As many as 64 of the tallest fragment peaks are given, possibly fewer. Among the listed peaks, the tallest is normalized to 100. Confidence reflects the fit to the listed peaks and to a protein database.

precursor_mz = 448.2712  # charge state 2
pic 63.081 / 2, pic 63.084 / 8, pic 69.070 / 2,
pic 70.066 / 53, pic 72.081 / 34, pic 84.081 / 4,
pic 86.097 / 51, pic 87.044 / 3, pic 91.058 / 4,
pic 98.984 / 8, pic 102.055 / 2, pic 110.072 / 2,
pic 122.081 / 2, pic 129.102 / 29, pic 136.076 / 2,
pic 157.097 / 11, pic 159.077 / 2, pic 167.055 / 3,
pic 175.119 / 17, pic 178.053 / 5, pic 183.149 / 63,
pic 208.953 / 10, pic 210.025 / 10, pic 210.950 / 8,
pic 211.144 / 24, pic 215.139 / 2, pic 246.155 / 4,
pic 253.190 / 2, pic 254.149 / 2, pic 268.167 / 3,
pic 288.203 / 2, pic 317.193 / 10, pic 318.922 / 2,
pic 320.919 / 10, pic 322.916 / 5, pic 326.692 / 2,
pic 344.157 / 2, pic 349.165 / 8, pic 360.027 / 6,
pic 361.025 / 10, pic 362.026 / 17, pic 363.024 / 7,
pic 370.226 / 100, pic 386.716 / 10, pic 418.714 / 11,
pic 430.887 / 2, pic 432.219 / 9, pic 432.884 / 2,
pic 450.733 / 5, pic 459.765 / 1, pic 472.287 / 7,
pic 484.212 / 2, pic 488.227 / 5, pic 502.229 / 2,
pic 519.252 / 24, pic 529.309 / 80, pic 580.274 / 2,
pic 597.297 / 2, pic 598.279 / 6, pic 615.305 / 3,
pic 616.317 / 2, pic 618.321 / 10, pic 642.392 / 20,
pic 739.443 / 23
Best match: GVPIGPTVR
Match probability: 98%
Modifications: none | Formula: C40H70N12O11 | Monoisotopic mass: 894.5287 Da | Cleavages seen: 5 of 8 | Protein match: Allophycocyanin subunit beta-18 (apcF, P74551) | Residues: 121-129 | Species: Synechocystis sp. | Measured neutral mass: 894.528 Da | Order not fixed by the main ion series: G1-V2, P6-V8
Matched peaks: y1+ = 175.119; y4+ = 472.287; y5+ = 529.309; y6+ = 642.392; y7+ = 739.443; y7++ = 370.226; b2+ = 157.097; b3+ = 254.149; a2+ = 129.102; int. PI-CO = 183.149; int. PI = 211.144; int. PIG = 268.167; imm. P = 70.066; imm. V = 72.081; imm. L/I = 86.097

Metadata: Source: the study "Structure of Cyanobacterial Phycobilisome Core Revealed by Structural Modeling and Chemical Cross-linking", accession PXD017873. Derived from Synechocystis sp. PCC 6803 substr. GT-S. Conditions of this sample: treatment: BS3 chemical cross-linking. The protease here was trypsin. Spectra from Q Exactive HF.